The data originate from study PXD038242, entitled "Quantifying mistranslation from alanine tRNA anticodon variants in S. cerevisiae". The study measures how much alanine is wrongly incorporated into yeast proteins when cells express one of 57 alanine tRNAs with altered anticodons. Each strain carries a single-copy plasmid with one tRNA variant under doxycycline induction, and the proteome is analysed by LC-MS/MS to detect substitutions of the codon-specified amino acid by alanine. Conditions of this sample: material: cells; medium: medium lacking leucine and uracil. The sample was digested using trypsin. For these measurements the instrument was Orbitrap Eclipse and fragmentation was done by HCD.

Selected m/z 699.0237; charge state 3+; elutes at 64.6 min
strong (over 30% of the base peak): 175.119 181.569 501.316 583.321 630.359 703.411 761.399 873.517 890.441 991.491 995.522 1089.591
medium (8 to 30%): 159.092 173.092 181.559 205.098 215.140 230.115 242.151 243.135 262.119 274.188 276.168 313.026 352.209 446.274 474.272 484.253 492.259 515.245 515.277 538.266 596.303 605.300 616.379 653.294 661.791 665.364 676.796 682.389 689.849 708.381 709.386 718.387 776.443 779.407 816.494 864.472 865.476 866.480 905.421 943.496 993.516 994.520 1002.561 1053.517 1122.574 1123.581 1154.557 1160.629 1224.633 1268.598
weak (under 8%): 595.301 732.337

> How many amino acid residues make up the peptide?
A total of 18 residues.

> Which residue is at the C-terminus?
Arginine, i.e. R.

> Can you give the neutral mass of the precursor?
Subtract 1.00728 from the m/z and multiply the result by 3: 2094.049 Da.

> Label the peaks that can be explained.
y1+ +R = 175.119, y2+ +T = 276.168, y3+ +K[Acetyl] = 446.274, y4+ +K[Acetyl] = 616.379, y5+ +S = 703.411, y5++ = 352.209, y6+ +I = 816.494, y7+ +G = 873.517, y8+ +E = 1002.561, y9+ +S = 1089.591, y10+ +A = 1160.629, y17++ = 991.491, b2+ +IE = 243.135, b5+ +TGN = 515.245, a2+ = 215.140, immonium W = 159.092

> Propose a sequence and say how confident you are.
IETGNFSWASEGISK[Acetyl]K[Acetyl]TR, 0.90

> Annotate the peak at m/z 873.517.
The ion y7+ gives the peak at m/z 873.517; it corresponds to the last 7 residues (GISKKTR), charge 1+.

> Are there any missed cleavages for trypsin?
Missed sites: 0.